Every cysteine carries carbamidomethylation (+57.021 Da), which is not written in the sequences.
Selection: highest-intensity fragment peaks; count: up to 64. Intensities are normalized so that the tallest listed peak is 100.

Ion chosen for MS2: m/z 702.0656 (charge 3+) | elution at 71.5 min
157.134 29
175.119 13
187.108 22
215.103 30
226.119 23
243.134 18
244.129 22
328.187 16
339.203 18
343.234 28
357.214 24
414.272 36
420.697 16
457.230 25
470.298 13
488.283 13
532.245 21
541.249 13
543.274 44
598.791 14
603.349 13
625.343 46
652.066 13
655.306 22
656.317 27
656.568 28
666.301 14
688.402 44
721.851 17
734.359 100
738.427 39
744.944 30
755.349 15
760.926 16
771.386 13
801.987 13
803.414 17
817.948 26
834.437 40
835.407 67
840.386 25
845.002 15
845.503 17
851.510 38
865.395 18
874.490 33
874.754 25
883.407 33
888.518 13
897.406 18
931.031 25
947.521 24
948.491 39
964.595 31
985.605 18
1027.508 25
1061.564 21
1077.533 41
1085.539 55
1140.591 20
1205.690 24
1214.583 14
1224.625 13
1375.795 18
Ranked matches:
  DKLLNAQDEILLLHQAAAK: 99%
PTMs: none
Formula: C93H158N26O29
Monoisotopic mass: 2103.1688 Da
Error: +2.9 ppm
Explained intensity: 25%
Cleavages seen: 10 of 18
Observed mass: 2103.175 Da
Residues whose order the peaks leave open: D1-K2, A6-E9, Q15-K19
Fragment matches: 226.119 [b2-H2O], 244.129 [b2], 339.203 [b3-H2O], 357.214 [b3], 470.298 [b4], 488.283 [y5], 625.343 [y6], 738.427 [y7], 760.926 [y14^2], 817.948 [y15^2], 851.510 [y8], 874.490 [y16^2], 931.031 [y17^2], 964.595 [y9], 1027.508 [b9], 1140.591 [b10]
Likely interfering peptide: EGAAHAFAQYNLDQFTPVK/3 at m/z 703.02, with 343.234 [y3], 755.349 [b8], 834.437 [y7], 883.407 [b9], 947.521 [y8], 1061.564 [y9], 1224.625 [y10]

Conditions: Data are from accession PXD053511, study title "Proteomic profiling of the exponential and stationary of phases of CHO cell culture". Species of origin: Cricetulus griseus. Sample conditions: strain: CHO-K1GS (non-antibody producing); material: cell pellet; medium: CD FortiCHO with 4 mM L-glutamine; treatment: cycloheximide before harvest; dose: 100 µg/ml for 5 min; time: 96 h (exponential phase). Protein digestion was performed with trypsin. How were the spectra acquired? On Orbitrap Eclipse, using HCD.